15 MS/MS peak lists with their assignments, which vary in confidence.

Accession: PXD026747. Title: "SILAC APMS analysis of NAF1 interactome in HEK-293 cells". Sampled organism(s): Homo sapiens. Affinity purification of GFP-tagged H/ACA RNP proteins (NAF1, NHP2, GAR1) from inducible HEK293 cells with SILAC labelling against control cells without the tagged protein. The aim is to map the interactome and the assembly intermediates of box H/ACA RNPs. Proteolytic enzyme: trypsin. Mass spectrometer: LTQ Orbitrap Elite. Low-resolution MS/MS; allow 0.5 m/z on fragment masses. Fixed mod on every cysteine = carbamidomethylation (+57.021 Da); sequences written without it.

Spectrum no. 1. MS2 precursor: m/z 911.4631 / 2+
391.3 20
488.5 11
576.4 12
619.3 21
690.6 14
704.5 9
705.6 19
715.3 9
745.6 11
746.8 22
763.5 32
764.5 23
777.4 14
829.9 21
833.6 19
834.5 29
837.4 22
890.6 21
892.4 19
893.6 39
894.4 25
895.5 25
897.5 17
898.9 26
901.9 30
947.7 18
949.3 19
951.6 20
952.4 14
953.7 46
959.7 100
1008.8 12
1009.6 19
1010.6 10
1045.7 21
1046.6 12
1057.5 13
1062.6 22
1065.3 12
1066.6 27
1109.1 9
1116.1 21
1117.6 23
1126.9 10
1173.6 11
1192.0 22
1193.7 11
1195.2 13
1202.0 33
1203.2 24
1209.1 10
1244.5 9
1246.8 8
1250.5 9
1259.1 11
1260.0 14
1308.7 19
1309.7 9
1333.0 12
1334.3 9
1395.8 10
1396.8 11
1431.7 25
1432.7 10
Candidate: SSLETLEDIEENAPLR(+6.02) - good
PTMs: a heavy SILAC label on R16 | Elemental formula: C70[13C]6H126N20O31 | Bond coverage: 6 of 15 | Species: Homo sapiens | Measured neutral mass: 1820.912 Da | Order taken from the database: S1-E7, N12-A13, P14-R16
Marked peaks: y3 at 391.3, y5 at 576.4, y6 at 705.6, y7 at 834.5, y8 at 947.7, y9 at 1062.6, b10 at 1117.6, b11 at 1246.8, b13 at 1431.7, y10-H2O at 1173.6, b13 iso1 at 1432.7

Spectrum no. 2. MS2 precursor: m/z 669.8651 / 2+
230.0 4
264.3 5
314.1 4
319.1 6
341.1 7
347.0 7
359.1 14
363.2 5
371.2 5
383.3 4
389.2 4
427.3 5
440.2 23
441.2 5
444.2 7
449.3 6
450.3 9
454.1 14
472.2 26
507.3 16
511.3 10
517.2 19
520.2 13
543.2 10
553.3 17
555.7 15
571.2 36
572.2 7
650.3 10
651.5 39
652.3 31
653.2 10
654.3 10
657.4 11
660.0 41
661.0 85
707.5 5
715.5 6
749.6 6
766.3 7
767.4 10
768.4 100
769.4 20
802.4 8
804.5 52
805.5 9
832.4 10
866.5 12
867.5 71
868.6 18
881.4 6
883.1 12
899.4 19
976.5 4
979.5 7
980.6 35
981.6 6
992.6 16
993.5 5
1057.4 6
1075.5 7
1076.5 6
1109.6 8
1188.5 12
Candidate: TGAELVTCGSVLK(+4.03) - firm
PTMs: a SILAC label on K13 | Elemental formula: C56H95[2H]4N15O20S | Bond coverage: 9 of 12 | Species: Homo sapiens | Measured neutral mass: 1337.716 Da | Order taken from the database: T1-A3, T7-C8
Marked peaks: y2 at 264.3, y3 at 363.2, y4 at 450.3, y5 at 507.3, y7 at 768.4, y8 at 867.5, y9 at 980.6, y10 at 1109.6, b3 at 230.0, b4 at 359.1, b5 at 472.2, b6 at 571.2, b8 at 832.4, b10 at 976.5, b11 at 1075.5, b12 at 1188.5, y6-NH3 at 650.3, b4-H2O at 341.1, b5-H2O at 454.1, b6-H2O at 553.3, b11-H2O at 1057.4, a5 at 444.2, precursor-H2O²⁺ at 661.0, b6 iso1 at 572.2, y7 iso1 at 769.4, y8 iso1 at 868.6, y9 iso1 at 981.6, b11 iso1 at 1076.5

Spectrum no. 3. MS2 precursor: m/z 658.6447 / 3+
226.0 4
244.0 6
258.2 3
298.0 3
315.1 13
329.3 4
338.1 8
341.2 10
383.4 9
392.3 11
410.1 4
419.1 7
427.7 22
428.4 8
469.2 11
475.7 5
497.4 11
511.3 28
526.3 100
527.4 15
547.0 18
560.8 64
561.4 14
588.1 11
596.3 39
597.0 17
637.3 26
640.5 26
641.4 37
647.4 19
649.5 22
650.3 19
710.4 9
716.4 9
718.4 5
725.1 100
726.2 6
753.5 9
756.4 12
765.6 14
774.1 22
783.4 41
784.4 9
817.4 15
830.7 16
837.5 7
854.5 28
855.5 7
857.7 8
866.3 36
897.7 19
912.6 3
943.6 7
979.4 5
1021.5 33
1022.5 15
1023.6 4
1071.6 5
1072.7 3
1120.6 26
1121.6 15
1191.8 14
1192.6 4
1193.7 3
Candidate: NEAIQAAHDAVAQEGQCR(+6.02) - firm
PTMs: a heavy SILAC label on R18 | Elemental formula: C72[13C]6H126N28O30S | Bond coverage: 11 of 17 | Species: Homo sapiens | Measured neutral mass: 1972.912 Da | Order taken from the database: N1-E2, Q5-D9, Q13-E14
Marked peaks: y2 at 341.2, y3 at 469.2, y4 at 526.3, y6 at 783.4, y6²⁺ at 392.3, y7 at 854.5, y7²⁺ at 427.7, y14²⁺ at 774.1, y15²⁺ at 830.7, y16²⁺ at 866.3, b2 at 244.0, b3 at 315.1, b9²⁺ at 475.7, b10 at 1021.5, b10²⁺ at 511.3, b11 at 1120.6, b11²⁺ at 560.8, b12²⁺ at 596.3, b14²⁺ at 725.1, b15²⁺ at 753.5, b17²⁺ at 897.7, y5-H2O at 637.3, b2-H2O at 226.0, b4-H2O at 410.1, b16²⁺ or b8-H2O at 817.4, y4 iso1 at 527.4, y6 iso1 at 784.4, y7 iso1 at 855.5, b10 iso1 at 1022.5, b11 iso1 at 1121.6

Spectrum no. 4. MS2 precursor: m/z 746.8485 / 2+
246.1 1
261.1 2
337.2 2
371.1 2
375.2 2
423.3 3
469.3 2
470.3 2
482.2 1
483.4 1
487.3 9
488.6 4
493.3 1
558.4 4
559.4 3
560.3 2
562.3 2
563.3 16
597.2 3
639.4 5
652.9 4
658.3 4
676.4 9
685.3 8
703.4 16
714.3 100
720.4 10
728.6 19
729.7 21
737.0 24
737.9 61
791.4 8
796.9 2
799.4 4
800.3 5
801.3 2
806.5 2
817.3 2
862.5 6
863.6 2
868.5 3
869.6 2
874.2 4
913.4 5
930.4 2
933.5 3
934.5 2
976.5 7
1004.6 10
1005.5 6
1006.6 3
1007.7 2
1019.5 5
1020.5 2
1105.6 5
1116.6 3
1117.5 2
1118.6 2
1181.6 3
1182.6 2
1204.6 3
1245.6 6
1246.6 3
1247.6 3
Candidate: QCVENADLPEGEK(+4.03) - firm
PTMs: a SILAC label on K13 | Elemental formula: C60H93[2H]4N17O25S | Bond coverage: 8 of 12 | Species: Homo sapiens | Measured neutral mass: 1491.682 Da | Order taken from the database: Q1-C2, P9-E10, G11-K13
Marked peaks: y3 at 337.2, y5 at 563.3, y6 at 676.4, y7 at 791.4, y8 at 862.5, y9 at 976.5, y10 at 1105.6, y11 at 1204.6, b7 at 817.3, b8 at 930.4, b3-NH3 at 371.1, b6-NH3 at 685.3, b7-H2O at 799.4, b7-NH3 at 800.3, b8-NH3 at 913.4, a2 at 261.1, precursor-H2O²⁺ at 737.9, b7-NH3 iso1 at 801.3, y8 iso1 at 863.6

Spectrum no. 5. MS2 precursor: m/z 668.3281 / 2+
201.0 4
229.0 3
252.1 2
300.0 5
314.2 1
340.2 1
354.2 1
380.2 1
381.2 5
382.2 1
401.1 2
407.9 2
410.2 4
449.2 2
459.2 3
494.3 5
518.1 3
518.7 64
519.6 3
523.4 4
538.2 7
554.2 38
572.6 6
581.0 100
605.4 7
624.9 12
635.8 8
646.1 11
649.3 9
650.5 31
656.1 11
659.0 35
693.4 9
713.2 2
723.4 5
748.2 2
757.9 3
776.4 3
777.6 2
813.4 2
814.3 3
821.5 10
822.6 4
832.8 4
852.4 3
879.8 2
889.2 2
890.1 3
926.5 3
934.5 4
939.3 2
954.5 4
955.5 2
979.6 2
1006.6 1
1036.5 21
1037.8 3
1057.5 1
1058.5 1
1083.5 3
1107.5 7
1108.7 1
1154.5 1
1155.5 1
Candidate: DIAPSEEAINDR(+6.02) - firm
PTMs: a heavy SILAC label on R12 | Elemental formula: C48[13C]6H88N16O23 | Bond coverage: 7 of 11 | Species: Homo sapiens | Measured neutral mass: 1334.642 Da | Order taken from the database: D1-I2, P4-S5, E7-A8, N10-D11
Marked peaks: y3 at 410.2, y4 at 523.4, y6 at 723.4, y7 at 852.4, y9 at 1036.5, y9²⁺ at 518.7, y10 at 1107.5, y10²⁺ at 554.2, b2 at 229.0, b3 at 300.0, b8 at 813.4, b9 at 926.5, b11 at 1155.5, precursor-H2O²⁺ at 659.0

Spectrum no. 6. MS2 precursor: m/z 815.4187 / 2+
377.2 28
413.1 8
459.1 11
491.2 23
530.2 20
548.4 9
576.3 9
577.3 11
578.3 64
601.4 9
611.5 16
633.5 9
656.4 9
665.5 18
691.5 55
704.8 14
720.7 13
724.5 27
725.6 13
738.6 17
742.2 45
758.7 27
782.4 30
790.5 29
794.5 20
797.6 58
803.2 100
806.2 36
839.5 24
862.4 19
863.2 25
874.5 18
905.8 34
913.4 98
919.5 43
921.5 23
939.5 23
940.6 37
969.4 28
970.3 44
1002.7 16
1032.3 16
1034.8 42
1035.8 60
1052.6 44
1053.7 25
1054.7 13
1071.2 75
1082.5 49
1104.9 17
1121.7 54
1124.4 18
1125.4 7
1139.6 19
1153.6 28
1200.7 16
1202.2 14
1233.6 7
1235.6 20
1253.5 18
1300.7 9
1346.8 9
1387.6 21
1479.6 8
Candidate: EISFAYEVLSNPEK(+4.03) - firm
PTMs: a SILAC label on K14 | Elemental formula: C74H108[2H]4N16O25 | Bond coverage: 11 of 13 | Species: Homo sapiens | Measured neutral mass: 1628.823 Da | Order taken from the database: E1-I2, P12-E13
Marked peaks: y3 at 377.2, y4 at 491.2, y5 at 578.3, y6 at 691.5, y7 at 790.5, y8 at 919.5, y9 at 1082.5, y10 at 1153.6, y10²⁺ at 577.3, y11 at 1300.7, y12 at 1387.6, b5 at 548.4, b8 at 939.5, b9 at 1052.6, b10 at 1139.6, b11 at 1253.5, b13 at 1479.6, b5-H2O at 530.2, b8-H2O at 921.5, b11-H2O at 1235.6, precursor-H2O²⁺ at 806.2, b9 iso1 at 1053.7

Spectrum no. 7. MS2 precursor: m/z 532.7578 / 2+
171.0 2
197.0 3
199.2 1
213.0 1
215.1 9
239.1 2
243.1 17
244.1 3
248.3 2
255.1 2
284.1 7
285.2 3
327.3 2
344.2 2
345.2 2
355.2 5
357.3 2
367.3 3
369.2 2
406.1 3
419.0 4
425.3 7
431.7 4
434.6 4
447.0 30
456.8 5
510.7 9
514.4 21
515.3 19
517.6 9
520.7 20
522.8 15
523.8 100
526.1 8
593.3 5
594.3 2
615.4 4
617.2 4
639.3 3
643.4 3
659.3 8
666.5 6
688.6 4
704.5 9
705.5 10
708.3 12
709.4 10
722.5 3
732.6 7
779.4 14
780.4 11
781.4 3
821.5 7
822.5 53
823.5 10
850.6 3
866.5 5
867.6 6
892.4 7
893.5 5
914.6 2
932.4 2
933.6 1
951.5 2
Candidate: LEYYESEK(+4.03) - firm
PTMs: a SILAC label on K8 | Elemental formula: C48H65[2H]4N9O18 | Bond coverage: 4 of 7 | Species: Homo sapiens | Measured neutral mass: 1063.501 Da | Order taken from the database: Y4-E5, S6-K8
Marked peaks: y3 at 367.3, y5 at 659.3, y6 at 822.5, y7 at 951.5, b2 at 243.1, b3 at 406.1, a2 at 215.1, precursor-H2O²⁺ at 523.8, y6 iso1 at 823.5

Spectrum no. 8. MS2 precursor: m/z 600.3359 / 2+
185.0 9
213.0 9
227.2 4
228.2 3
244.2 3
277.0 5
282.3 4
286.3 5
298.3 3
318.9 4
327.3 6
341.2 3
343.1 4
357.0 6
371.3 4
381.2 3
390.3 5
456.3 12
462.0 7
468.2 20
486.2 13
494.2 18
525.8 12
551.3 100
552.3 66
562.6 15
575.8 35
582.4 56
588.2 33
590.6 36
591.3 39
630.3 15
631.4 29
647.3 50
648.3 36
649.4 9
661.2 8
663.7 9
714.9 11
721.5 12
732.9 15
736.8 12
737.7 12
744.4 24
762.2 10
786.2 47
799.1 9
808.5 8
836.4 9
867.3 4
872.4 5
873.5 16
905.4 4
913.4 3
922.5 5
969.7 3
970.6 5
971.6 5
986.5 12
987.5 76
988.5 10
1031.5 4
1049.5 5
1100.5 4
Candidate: VLNELYSVMK(+4.03) - firm
PTMs: a SILAC label on K10 | Elemental formula: C54H86[2H]4N12O16S | Bond coverage: 9 of 9 | Measured neutral mass: 1198.657 Da | Order taken from the database: none
Marked peaks: y2 at 282.3, y3 at 381.2, y4 at 468.2, y5 at 631.4, y6 at 744.4, y7 at 873.5, y8 at 987.5, y8²⁺ at 494.2, y9 at 1100.5, b2 at 213.0, b3 at 327.3, b4 at 456.3, b9 at 1049.5, b9-H2O at 1031.5, a2 at 185.0, precursor-H2O²⁺ at 591.3, y8 iso1 at 988.5

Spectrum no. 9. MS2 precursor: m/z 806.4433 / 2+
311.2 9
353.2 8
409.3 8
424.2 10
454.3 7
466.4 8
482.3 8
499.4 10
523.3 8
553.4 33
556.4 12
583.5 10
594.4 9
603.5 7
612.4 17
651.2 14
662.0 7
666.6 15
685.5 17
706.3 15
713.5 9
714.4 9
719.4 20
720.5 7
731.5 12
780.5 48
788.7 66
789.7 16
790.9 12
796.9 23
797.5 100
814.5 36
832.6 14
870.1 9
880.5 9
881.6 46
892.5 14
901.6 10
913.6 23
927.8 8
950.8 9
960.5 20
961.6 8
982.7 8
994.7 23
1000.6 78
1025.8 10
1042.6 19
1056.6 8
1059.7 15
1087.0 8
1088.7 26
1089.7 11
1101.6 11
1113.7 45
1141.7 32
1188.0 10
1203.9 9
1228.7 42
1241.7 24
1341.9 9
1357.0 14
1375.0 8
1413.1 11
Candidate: QAALSFLTNISLDGR(+6.02) - firm
PTMs: a heavy SILAC label on R15 | Elemental formula: C64[13C]6H116N20O23 | Bond coverage: 10 of 14 | Species: Homo sapiens | Measured neutral mass: 1610.872 Da | Order taken from the database: Q1-A3, N9-I10, G14-R15
Marked peaks: y3 at 353.2, y4 at 466.4, y5 at 553.4, y7 at 780.5, y8 at 881.6, y9 at 994.7, y10 at 1141.7, y11 at 1228.7, y12 at 1341.9, b7 at 731.5, b8 at 832.6, b10 at 1059.7, b13 at 1375.0, b5-NH3 at 454.3, b7-H2O at 713.5, b8-H2O at 814.5, b10-NH3 at 1042.6, b12-H2O at 1241.7, precursor-H2O²⁺ at 797.5

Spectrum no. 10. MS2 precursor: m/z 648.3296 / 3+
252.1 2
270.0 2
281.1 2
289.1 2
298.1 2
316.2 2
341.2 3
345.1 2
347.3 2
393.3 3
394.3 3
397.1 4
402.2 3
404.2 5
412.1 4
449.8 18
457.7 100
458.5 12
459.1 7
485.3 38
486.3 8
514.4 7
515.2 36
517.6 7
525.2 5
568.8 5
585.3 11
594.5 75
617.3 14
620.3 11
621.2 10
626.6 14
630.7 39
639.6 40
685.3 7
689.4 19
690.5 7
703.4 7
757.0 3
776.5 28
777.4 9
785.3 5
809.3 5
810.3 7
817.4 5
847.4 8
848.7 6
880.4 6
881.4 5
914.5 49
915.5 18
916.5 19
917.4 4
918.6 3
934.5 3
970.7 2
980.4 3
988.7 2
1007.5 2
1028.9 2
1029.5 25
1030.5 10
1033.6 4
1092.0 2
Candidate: M(+15.99)GQAPSQSLLPPAQDQPR(+6.02) - tentative
Measured neutral mass: 1941.967 Da
Marked peaks: y7 at 817.4, y8 at 914.5, y8²⁺ at 457.7, y9²⁺ at 514.4, b4 at 404.2, b9 at 916.5, b10 at 1029.5, b10²⁺ at 515.2, b8-H2O at 785.3, b9-H2O²⁺ at 449.8, y8 iso1 at 915.5, b9 iso1 at 917.4, b10 iso1 at 1030.5

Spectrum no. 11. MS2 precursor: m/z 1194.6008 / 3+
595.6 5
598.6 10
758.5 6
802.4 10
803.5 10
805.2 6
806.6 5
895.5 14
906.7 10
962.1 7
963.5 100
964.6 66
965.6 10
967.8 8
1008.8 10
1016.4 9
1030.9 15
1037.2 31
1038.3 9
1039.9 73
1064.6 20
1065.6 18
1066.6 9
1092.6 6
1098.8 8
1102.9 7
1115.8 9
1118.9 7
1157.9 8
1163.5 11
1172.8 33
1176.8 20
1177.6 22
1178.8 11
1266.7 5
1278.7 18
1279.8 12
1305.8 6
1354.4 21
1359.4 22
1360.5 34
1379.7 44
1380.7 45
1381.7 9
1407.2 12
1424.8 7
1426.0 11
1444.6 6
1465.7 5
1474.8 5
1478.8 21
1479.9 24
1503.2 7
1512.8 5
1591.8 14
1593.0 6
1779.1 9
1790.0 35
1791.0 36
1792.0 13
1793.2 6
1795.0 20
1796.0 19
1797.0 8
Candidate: PEEPAAADALGTSVVVPPEPTKTRPCGNNRASHR - speculative
Measured neutral mass: 3580.781 Da
Marked peaks: y20³⁺ at 758.5, b29²⁺ at 1478.8, y21-H2O²⁺ at 1177.6, a15 at 1380.7

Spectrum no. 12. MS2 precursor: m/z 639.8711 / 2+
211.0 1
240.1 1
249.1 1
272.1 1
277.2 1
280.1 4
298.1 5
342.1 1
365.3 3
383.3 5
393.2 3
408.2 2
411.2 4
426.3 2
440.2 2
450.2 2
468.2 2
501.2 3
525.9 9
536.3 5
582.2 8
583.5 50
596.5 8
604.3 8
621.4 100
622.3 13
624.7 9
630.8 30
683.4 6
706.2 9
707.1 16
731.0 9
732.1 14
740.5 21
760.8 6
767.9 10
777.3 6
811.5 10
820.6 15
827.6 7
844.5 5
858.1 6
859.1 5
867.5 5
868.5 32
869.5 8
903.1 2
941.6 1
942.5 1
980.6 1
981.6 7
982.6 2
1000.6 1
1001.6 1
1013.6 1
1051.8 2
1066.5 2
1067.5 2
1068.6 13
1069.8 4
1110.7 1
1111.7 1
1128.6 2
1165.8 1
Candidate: LPSLGAGFSQGLK(+4.03) - firm
PTMs: a SILAC label on K13 | Elemental formula: C58H91[2H]4N15O17 | Bond coverage: 9 of 12 | Species: Homo sapiens | Measured neutral mass: 1277.728 Da | Order taken from the database: S9-L12
Marked peaks: y5 at 536.3, y6 at 683.4, y7 at 740.5, y8 at 811.5, y9 at 868.5, y10 at 981.6, y11 at 1068.6, y12²⁺ at 583.5, b3 at 298.1, b4 at 411.2, b7 at 596.5, b12 at 1128.6, y11-H2O²⁺ at 525.9, b3-H2O at 280.1, b4-H2O at 393.2, b5-H2O at 450.2, b12-H2O at 1110.7, a4 at 383.3, precursor-H2O²⁺ at 630.8, y9 iso1 at 869.5, y10 iso1 at 982.6, y11 iso1 at 1069.8

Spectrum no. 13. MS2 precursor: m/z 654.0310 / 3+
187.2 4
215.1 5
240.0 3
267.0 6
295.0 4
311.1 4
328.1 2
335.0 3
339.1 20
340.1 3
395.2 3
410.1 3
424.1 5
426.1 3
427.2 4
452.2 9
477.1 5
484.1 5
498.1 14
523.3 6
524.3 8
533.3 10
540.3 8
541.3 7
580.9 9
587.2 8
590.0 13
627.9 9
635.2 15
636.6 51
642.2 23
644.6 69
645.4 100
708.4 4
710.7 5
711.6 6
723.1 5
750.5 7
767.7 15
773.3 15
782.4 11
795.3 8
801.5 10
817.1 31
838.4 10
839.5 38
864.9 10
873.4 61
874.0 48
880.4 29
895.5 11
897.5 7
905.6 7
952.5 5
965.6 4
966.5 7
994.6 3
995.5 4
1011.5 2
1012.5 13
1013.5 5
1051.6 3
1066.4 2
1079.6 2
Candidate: TLIVTHSNQALNQLFEK(+4.03) - firm
PTMs: a SILAC label on K17 | Elemental formula: C87H138[2H]4N24O27 | Bond coverage: 7 of 16 | Species: Homo sapiens | Measured neutral mass: 1959.071 Da | Order taken from the database: T1-L2, V4-Q9, N12-Q13, L14-E16
Marked peaks: y4 at 540.3, y6 at 782.4, y7 at 895.5, y8 at 966.5, y8²⁺ at 484.1, y14²⁺ at 817.1, y15²⁺ at 873.4, b2 at 215.1, b3 at 328.1, b9 at 994.6, b9²⁺ at 498.1, b10²⁺ at 533.3, b11²⁺ at 590.0, b16²⁺ at 905.6, y4-NH3 at 523.3, b10-H2O²⁺ at 524.3, b11-H2O²⁺ at 580.9, a2 at 187.2, y13²⁺ or b14²⁺ at 767.7, y15-NH3²⁺ or y15-H2O²⁺ at 864.9

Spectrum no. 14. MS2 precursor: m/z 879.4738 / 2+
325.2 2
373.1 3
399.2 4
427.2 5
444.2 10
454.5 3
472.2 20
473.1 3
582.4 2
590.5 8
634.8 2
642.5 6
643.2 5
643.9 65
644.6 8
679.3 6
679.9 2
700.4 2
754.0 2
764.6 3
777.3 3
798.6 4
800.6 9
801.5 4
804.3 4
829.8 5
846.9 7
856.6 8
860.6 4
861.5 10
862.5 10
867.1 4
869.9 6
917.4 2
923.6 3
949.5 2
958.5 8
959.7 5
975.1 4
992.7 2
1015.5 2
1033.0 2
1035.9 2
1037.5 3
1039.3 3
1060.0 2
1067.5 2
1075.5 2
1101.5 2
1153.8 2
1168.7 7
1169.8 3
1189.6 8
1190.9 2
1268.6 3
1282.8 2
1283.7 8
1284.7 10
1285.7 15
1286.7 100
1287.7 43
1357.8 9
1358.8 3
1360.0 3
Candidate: GPVFAPPYEPLPENVK(+4.03) - good
PTMs: a SILAC label on K16 | Elemental formula: C84H120[2H]4N18O23 | Bond coverage: 5 of 15 | Species: Homo sapiens | Measured neutral mass: 1756.933 Da | Order taken from the database: G1-F4, P7-E9, P10-L11, P12-K16
Marked peaks: y5 at 590.5, y7 at 800.6, y10 at 1189.6, y11 at 1286.7, y11²⁺ at 643.9, y12 at 1357.8, b5 at 472.2, b9 at 958.5, b11 at 1168.7, y9-NH3 at 1075.5, b10-H2O at 1037.5, a5 at 444.2, b5 iso1 at 473.1, b9 iso1 at 959.7, b11 iso1 at 1169.8, y11 iso1 at 1287.7, y12 iso1 at 1358.8

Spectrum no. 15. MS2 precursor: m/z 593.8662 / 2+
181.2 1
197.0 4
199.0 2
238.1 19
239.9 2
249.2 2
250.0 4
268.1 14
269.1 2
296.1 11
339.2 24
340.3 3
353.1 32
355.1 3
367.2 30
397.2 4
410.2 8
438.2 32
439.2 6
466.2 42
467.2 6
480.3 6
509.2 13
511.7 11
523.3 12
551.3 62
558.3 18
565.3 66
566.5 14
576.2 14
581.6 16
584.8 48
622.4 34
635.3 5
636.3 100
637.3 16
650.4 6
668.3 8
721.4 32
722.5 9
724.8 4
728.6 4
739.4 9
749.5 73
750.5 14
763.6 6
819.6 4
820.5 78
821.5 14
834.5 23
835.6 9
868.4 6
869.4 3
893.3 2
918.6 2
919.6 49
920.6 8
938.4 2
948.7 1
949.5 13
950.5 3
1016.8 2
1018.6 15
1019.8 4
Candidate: APVVAIAVLDGR(+6.02) - firm
PTMs: a heavy SILAC label on R12 | Elemental formula: C47[13C]6H93N15O15 | Bond coverage: 10 of 11 | Species: Homo sapiens | Measured neutral mass: 1185.718 Da | Order taken from the database: G11-R12
Marked peaks: y2 at 238.1, y3 at 353.1, y4 at 466.2, y5 at 565.3, y6 at 636.3, y7 at 749.5, y8 at 820.5, y9 at 919.6, y10 at 1018.6, y11²⁺ at 558.3, b3 at 268.1, b4 at 367.2, b5 at 438.2, b6 at 551.3, b7 at 622.4, b8 at 721.4, b9 at 834.5, b10 at 949.5, b3-H2O at 250.0, a4 at 339.2, a5 at 410.2, a6 at 523.3, precursor-H2O²⁺ at 584.8, b5 iso1 at 439.2, y4 iso1 at 467.2, y5 iso1 at 566.5, y6 iso1 at 637.3, b8 iso1 at 722.5, y7 iso1 at 750.5, y8 iso1 at 821.5, b9 iso1 at 835.6, y9 iso1 at 920.6, b10 iso1 at 950.5